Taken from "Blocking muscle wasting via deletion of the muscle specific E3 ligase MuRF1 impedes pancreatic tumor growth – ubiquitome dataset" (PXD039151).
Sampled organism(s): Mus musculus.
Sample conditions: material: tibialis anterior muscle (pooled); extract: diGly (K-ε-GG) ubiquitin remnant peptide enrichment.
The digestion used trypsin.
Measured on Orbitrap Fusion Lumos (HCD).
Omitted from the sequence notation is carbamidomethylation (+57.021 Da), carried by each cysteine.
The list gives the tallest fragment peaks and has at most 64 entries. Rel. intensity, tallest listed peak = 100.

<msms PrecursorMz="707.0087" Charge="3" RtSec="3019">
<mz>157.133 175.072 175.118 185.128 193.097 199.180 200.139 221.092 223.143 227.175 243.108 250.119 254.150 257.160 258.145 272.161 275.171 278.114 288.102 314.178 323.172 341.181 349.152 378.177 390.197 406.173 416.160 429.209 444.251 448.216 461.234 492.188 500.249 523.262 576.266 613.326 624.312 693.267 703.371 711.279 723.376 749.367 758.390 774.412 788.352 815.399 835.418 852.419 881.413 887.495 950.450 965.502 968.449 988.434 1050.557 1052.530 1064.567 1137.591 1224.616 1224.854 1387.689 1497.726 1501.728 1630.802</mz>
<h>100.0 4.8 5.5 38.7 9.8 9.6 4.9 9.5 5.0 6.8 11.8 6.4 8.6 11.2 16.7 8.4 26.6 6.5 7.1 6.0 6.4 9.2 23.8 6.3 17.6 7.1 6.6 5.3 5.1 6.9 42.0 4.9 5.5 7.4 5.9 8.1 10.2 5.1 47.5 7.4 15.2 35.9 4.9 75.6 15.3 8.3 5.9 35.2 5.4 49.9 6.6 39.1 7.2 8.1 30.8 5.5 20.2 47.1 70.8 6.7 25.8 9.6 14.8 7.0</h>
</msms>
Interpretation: ALSSMGANYSSYLAK[+114.0429]ADQK
Certainty: almost certain, 99%
PTMs: a diglycine remnant of ubiquitin on K15
Formula: C90H143N25O32S
Precursor error: -0.4 ppm
Source protein: Troponin T, fast skeletal muscle (Tnnt3, Q9QZ47)
Measured neutral mass: 2118.004 Da
Order not shown by the fragments: A1-L2, S4-M5, G6-A7, Q18-K19
Fragment annotation: {"a2": 157.133, "y6": 774.412, "y10": 1224.616, "y7": 887.495, "y5": 703.371, "y9": 1137.591, "y4": 461.234, "b2": 185.128, "y8": 1050.557, "y2": 275.171, "y11": 1387.689, "ANY internal": 349.152, "y3": 390.197, "y2-NH3": 258.145, "y12": 1501.728, "GAN internal": 243.108, "y2-H2O": 257.160, "b4-H2O": 341.181, "b3-H2O": 254.150, "b3": 272.161, "y14(2+)": 815.399, "GANY internal": 406.173, "NY internal": 278.114, "NY-CO internal": 250.119, "AK[+114.0429]AD internal": 500.249, "K[+114.0429]AD internal": 429.209, "y7(2+)": 444.251, "SS internal": 175.072}